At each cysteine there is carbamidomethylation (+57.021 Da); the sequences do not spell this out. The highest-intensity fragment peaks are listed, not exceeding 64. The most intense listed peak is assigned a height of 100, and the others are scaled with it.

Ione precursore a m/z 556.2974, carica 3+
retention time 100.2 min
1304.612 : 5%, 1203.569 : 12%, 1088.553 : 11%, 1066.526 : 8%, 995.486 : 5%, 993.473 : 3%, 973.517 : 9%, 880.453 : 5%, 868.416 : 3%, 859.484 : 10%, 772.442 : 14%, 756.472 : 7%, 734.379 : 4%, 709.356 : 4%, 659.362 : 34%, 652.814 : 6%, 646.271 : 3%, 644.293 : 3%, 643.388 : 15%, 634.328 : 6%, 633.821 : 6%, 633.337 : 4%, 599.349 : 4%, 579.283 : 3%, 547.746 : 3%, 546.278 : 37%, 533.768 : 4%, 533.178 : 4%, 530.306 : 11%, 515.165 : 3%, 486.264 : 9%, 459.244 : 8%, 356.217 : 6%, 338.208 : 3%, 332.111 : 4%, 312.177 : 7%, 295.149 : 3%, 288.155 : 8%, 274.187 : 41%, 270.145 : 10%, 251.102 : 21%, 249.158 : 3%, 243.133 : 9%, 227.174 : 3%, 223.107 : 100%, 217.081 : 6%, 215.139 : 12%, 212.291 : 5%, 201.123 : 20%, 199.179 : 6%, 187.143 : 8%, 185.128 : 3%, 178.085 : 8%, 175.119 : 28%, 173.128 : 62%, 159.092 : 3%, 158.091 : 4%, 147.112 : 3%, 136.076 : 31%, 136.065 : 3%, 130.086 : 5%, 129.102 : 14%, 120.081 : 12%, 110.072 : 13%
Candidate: SLSLSLADSGHLPDVR
Certainty: very high
Monoisotopic mass: 1665.8686 Da | Matched intensity: 32% | Organism: Mus musculus | Measured neutral mass: 1665.870 Da | Residues whose order the peaks leave open: S1-L2, S5-L6, S9-H11, P13-D14
What each peak is:
175.119	y(1)+ +R
274.187	y(2)+ +V
486.264	y(4)+ +PD
599.349	y(5)+ +L
880.453	y(8)+ +SGH
995.486	y(9)+ +D
1066.526	y(10)+ +A
533.768	y(10)++
633.821	y(12)++ +SL
201.123	b(2)+ +SL
288.155	b(3)+ +S
158.091	y(1)-NH3+
270.145	b(3)-H2O+
173.128	a(2)+
110.072	imm(H)
634.328	y(12)++ isotope
Probably mixed in: SYITDDNSLLSFHR/3 at m/z 556.61, with b(2)+ 251.102, y(2)+ 312.177, y(3)+ 459.244, y(4)+ 546.278, y(5)+ 659.362, y(6)+ 772.442, y(8)+ 973.517, y(10)+ 1203.569, y(11)+ 1304.612

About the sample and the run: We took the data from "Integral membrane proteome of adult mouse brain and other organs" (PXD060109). The sample is from Mus musculus. Experimental condition: genotype: wild type; material: intestine; extract: integral membrane fraction (carbonate-extracted); time: adult. For digestion, trypsin was used.